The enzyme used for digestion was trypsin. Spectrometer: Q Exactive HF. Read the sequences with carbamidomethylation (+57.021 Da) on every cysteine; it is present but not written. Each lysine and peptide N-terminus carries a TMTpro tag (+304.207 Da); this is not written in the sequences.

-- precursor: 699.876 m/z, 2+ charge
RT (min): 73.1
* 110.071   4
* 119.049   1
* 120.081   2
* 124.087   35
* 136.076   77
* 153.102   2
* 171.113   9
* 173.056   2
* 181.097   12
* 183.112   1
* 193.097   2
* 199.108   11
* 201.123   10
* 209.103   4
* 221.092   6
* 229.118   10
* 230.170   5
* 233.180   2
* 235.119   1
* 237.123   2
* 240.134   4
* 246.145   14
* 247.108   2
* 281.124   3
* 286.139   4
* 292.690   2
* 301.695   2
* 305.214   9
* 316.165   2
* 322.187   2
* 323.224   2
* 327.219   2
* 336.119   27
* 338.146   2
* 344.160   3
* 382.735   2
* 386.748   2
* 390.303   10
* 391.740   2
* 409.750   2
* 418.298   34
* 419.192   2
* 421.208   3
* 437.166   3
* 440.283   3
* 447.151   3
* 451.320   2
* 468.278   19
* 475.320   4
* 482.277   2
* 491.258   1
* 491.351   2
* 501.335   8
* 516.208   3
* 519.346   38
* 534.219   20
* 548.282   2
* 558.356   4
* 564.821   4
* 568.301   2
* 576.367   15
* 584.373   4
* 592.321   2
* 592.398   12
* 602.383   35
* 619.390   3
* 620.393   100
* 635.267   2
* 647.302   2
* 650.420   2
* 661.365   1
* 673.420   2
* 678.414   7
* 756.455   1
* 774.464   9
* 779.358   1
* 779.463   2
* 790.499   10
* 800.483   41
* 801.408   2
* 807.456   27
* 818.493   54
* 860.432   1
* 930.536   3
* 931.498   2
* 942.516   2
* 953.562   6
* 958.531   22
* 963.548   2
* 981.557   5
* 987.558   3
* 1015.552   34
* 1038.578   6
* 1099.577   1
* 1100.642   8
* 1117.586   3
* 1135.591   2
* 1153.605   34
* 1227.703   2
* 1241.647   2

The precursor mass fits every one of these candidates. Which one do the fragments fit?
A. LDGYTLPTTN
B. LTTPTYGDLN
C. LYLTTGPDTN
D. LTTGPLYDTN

Pick B, LTTPTYGDLN. Matched b and y ions stand at 1 for A, 9 for B, 2 for C and 5 for D.

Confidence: 0.99
Peaks accounted for:
136.076 Y immonium
171.113 TP-CO internal
173.056 GD internal
181.097 TP-H2O internal
193.097 YG-CO internal
199.108 TP internal
221.092 YG internal
229.118 y2-NH3
246.145 y2
286.139 GDL internal
305.214 cleaved tag
336.119 YGD internal
390.303 a1
418.298 b1
419.192 PTYG internal
437.166 TYGD internal
491.351 a2
501.335 b2-H2O
519.346 b2
534.219 PTYGD internal
592.398 a3
602.383 b3-H2O
620.393 b3
647.302 PTYGDL internal
779.358 y7
790.499 a5
800.483 b5-H2O
818.493 b5
953.562 a6
963.548 b6-H2O
981.557 b6
1038.578 b7
1135.591 b8-H2O
1153.605 b8